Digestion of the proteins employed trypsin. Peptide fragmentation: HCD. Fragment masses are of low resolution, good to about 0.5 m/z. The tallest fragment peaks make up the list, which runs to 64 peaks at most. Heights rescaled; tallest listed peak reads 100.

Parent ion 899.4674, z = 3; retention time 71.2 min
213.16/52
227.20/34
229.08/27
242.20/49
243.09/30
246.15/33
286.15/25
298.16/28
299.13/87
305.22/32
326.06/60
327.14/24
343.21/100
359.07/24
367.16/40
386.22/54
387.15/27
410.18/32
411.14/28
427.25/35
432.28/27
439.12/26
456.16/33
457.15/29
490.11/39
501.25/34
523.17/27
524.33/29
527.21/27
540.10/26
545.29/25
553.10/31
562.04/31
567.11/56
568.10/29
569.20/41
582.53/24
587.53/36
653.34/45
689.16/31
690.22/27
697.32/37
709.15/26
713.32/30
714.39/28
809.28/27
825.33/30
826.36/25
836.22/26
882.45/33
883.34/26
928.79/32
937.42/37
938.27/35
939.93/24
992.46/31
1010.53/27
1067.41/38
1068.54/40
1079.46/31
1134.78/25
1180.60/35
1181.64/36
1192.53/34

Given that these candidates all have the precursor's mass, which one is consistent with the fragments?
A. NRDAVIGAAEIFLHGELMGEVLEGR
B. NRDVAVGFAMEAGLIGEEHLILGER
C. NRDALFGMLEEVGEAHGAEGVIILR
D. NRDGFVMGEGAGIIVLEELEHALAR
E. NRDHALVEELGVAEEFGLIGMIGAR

D

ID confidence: high
Marked peaks: 567.11 y5, 386.22 b3, 1067.41 y9, 697.32 y12++, 1180.60 y10, 246.15 y2, 689.16 b6, 229.08 y2-NH3, 809.28 y7, 709.15 b14++, 439.12 b8++, 545.29 y15+++, 359.07 y3